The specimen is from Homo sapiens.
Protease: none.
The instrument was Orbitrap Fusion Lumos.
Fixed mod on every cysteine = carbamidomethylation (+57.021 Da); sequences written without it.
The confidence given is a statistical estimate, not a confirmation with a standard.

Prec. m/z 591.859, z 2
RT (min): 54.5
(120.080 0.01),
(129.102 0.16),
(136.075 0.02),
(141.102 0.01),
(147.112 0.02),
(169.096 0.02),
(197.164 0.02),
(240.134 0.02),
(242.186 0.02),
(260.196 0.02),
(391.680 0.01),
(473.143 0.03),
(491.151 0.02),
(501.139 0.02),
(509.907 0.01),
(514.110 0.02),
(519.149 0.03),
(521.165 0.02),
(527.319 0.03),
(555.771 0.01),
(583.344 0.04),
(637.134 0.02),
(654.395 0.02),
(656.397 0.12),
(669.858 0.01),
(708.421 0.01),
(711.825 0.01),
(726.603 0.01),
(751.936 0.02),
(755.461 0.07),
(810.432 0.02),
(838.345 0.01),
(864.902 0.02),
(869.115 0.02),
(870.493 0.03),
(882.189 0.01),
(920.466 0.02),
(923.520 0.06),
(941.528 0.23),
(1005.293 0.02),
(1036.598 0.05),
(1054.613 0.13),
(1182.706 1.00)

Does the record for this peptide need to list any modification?
The answer is no.

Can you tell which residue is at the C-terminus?
Lysine, symbol K.

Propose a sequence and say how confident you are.
KLADVPGEILK (prob. 99%)

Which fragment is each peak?
129.10 y1-H2O, 147.11 y1, 242.19 b2, 260.20 y2, 527.32 b5, 583.34 p-NH3++, 656.40 y6, 755.46 y7, 810.43 b8, 870.49 y8, 923.52 b9, 941.53 y9, 1036.60 b10, 1054.61 y10, 1182.71 p